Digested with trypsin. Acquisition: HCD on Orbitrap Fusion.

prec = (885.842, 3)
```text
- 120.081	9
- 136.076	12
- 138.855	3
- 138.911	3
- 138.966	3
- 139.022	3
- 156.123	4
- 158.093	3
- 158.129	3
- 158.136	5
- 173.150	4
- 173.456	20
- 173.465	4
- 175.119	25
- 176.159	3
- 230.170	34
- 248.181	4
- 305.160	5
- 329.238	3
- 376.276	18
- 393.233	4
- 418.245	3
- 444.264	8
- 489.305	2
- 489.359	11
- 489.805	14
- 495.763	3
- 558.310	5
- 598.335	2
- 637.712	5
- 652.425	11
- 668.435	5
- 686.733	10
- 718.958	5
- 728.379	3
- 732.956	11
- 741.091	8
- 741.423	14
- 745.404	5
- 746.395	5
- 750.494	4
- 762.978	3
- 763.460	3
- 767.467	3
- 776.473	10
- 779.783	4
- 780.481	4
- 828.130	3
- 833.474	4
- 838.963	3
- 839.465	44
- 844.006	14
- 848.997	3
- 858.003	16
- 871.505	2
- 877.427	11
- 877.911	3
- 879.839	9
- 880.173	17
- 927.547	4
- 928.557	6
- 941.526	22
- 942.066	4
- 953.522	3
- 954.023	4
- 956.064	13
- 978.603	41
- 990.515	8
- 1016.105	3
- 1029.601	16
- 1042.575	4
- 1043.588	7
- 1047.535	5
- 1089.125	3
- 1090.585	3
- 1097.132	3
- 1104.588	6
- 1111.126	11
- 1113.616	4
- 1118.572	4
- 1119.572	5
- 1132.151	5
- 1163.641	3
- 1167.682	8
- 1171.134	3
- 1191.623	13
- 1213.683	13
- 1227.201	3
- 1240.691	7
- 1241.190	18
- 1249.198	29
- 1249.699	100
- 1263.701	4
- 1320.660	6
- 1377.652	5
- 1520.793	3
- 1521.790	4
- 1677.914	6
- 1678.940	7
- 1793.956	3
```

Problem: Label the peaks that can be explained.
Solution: y1 +R = 175.119; y4 +YLF = 598.335; y5 +F = 745.404; y7 +PV = 941.526; y8 +Y = 1104.588; y9 +S = 1191.623; y10 +E = 1320.660; y11 +K[TMT6plex] = 1677.914; y11^2 = 839.465; y13^2 +LD = 953.522; y14^2 +K[TMT6plex] = 1132.151; b1 +[TMT6plex]-Y = 393.233; b2 +K[TMT6plex] = 750.494; b4 +LD = 978.603; b4^2 = 489.805; b5^2 +K[TMT6plex] = 668.435; b6^2 +E = 732.956; b7^2 +S = 776.473; b8^2 +Y = 858.003; b10^2 +PV = 956.064; b11^2 +F = 1029.601; b12^2 +Y = 1111.126; b13^2 +L = 1167.682; y1-NH3 = 158.093; y2-NH3 = 305.160; y3-NH3 = 418.245; y5-NH3 = 728.379; b7-H2O^2 = 767.467; b8-H2O^2 = 848.997; parent-H2O^3 = 879.839; parent-NH3^3 = 880.173; imm F = 120.081; imm Y = 136.076; cleaved tag = 230.170; y13^2+i = 954.023

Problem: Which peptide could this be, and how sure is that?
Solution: [TMT6plex]-YK[TMT6plex]LDK[TMT6plex]ESYPVFYLFR (almost certain)

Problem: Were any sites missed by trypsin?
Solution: Total missed: 2 (after K2 and K5).

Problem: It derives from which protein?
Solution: Endoplasmic reticulum resident protein 29 (ERP29, P30040), residues 108 to 122.

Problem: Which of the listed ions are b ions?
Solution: b1, b2, b4, b5, b6, b7, b8, b10, b11, b12 and b13.

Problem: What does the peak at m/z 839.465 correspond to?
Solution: The peak at m/z 839.465 is y11^2: the last 11 residues (KESYPVFYLFR), charge 2+.